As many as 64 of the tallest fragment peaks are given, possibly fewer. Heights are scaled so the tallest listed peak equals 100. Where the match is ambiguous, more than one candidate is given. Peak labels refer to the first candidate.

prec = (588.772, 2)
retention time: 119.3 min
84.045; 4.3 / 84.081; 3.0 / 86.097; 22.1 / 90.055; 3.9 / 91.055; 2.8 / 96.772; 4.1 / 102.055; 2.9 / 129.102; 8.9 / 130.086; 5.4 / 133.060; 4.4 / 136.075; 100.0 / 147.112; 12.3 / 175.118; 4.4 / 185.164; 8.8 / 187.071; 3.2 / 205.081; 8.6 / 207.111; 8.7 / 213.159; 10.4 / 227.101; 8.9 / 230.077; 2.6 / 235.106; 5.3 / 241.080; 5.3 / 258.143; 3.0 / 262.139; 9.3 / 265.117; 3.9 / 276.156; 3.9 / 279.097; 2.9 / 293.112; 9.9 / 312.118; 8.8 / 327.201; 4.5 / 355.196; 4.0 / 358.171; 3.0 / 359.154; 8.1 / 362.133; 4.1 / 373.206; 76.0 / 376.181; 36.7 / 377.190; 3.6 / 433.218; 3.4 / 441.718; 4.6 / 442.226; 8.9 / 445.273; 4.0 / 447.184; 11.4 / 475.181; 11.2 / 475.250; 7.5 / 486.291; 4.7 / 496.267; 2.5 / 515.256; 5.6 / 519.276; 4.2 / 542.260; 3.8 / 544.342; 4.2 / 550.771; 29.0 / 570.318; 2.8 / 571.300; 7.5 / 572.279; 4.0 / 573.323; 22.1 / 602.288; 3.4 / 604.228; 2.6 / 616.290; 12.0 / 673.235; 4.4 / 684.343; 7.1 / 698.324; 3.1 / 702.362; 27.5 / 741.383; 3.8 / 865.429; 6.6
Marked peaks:
147.112: y1 +K
276.156: y2 +E
373.206: y3 +P
486.291: y4 +I
573.323: y5 +S
702.362: y6 +E
865.429: y7 +Y
433.218: y7++
241.080: b2 +[Gln->pyro-Glu]-QE
312.118: b3 +A
475.181: b4 +Y
604.228: b5 +E
129.102: y1-H2O
130.086: y1-NH3
258.143: y2-H2O
355.196: y3-H2O
84.045: a1
447.184: a4
207.111: internal-AY-CO
227.101: internal-PE
235.106: internal-AY
265.117: internal-YE-CO
293.112: internal-YE
84.081: K-NH3 immonium
86.097: L/I immonium
102.055: E immonium
136.075: Y immonium
Best match: [Gln->pyro-Glu]-QEAYESIPEK 99%
Formula: C52H77N11O20
Theoretical neutral mass: 1175.5346 Da
Intensity explained: 61%
Bonds covered: 8 of 9
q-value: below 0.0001

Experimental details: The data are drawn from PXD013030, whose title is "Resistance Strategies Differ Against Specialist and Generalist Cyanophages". Experimental condition: organism: Synechococcus; treatment: cyanophage infection. Proteolysis: trypsin. Data were collected with HCD fragmentation on Q Exactive.